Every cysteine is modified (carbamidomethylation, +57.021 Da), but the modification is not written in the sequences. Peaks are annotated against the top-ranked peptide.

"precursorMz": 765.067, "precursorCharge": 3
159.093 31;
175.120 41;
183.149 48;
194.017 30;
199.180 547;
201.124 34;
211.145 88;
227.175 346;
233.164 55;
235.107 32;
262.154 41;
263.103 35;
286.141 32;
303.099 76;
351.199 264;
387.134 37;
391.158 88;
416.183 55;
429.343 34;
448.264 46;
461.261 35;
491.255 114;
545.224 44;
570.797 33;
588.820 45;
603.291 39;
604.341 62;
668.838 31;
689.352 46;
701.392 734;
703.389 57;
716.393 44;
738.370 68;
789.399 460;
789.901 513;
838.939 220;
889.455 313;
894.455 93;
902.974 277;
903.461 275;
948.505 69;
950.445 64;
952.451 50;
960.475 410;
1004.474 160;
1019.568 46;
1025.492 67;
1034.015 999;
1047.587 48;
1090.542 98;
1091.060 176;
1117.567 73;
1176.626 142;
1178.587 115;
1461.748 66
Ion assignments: none made
Best hit: unassigned
Observed mass: 2292.179 Da

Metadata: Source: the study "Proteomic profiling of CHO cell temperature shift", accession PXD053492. Material from Cricetulus griseus was analysed. The sample: strain: CHO-K1 (monoclonal antibody producing); material: cells; medium: SFM-II; treatment: 37 °C (no shift). Proteolytic enzyme: trypsin. MS2 spectra: HCD, acquired on Orbitrap Eclipse.